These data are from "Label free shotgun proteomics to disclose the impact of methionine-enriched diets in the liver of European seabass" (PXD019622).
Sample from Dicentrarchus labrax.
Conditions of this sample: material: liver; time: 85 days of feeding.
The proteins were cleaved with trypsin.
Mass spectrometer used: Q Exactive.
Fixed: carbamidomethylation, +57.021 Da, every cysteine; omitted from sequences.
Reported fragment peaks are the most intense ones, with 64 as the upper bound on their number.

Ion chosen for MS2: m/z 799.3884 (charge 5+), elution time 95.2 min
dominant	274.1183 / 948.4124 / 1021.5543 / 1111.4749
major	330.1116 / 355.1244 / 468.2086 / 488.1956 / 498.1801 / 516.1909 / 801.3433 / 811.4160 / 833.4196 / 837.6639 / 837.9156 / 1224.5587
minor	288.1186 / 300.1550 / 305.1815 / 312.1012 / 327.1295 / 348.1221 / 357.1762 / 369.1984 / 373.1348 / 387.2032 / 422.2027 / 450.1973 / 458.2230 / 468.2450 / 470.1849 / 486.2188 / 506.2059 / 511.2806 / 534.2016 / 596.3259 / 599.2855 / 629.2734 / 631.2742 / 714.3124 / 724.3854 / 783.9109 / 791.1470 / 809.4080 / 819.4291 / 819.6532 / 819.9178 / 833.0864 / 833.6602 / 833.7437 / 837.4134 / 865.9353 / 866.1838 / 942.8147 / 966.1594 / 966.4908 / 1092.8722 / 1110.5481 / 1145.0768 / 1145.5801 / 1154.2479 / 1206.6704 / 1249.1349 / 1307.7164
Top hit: EMSWIADTYANTIAHTDINAHACVTGKPISQGGIHGR (90%)
Mods: only the fixed ones
Formula: C171H266N52O55S2
Explained intensity: 39%
Protein: glutamate dehydrogenase [NAD(P)(+)] (glud1b, A0A8C4IDJ8)
Order not shown by the fragments: E1-S3, I5-Y9, A10-I13, T16-H21, C23-V24, G26-K27, P28-I29, G32-I34, H35-R37
Marked peaks: 369.20 (y3); 596.33 (y6); 724.39 (y7); 811.42 (y8); 1021.55 (y10); 511.28 (y10²⁺); 1206.67 (y12); 1307.72 (y13); 783.91 (y15²⁺); 819.43 (y16²⁺); 1145.08 (y22²⁺); 809.41 (y23³⁺); 1249.13 (y24²⁺); 833.09 (y24³⁺); 966.16 (y28³⁺); 348.12 (b3); 534.20 (b4); 330.11 (b3-H2O); 516.19 (b4-H2O); 629.27 (b5-H2O); 506.21 (a4); 288.12 (internal ADT); 300.16 (internal IAD); 387.20 (internal SWI); 450.20 (internal TYAN); 833.42 (y24³⁺ M+1); 966.49 (y28³⁺ M+1); 1145.58 (y22²⁺ M+1)